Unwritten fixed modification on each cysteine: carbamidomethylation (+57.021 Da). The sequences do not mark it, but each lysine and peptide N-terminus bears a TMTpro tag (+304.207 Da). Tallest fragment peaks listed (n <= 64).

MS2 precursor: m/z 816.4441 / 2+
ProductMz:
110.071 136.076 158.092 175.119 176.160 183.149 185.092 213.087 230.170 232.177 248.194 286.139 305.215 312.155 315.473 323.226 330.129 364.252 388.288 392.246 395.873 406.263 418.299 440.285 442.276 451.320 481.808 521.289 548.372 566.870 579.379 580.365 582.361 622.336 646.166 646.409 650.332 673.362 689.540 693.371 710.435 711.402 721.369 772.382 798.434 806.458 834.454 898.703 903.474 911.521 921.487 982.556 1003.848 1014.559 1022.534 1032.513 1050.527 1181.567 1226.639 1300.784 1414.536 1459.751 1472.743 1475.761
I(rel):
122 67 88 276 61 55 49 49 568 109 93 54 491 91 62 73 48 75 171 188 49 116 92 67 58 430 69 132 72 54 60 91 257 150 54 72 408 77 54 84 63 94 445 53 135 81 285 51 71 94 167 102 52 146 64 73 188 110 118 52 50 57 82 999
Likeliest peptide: SEEALSEMK (99%)
PTMs: only the fixed ones; Theoretical neutral mass: 1630.8733 Da; Error: +0.2 ppm; Share of listed intensity explained: 47%; Bonds covered: 8 of 8; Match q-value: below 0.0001; Protein: Ankycorbin (Rai14, Q9EP71); Residues: 694-702; Species: Mus musculus
Assignments: 305.215 -> intact tag, 330.129 -> int EEA, 364.252 -> a1+, 392.246 -> b1+, 451.320 -> y1+, 521.289 -> b2+, 582.361 -> y2+, 622.336 -> a3+, 650.332 -> b3+, 693.371 -> a4+, 711.402 -> y3+, 721.369 -> b4+, 798.434 -> y4+, 806.458 -> a5+, 834.454 -> b5+, 903.474 -> b6-H2O+, 911.521 -> y5+, 921.487 -> b6+, 982.556 -> y6+, 1022.534 -> a7+, 1032.513 -> b7-H2O+, 1050.527 -> b7+, 1181.567 -> b8+

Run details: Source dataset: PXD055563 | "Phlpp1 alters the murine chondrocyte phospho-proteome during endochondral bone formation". The sample was taken from Mus musculus. Proteins were proteolysed with trypsin. Instrument for these spectra: Orbitrap Fusion Lumos.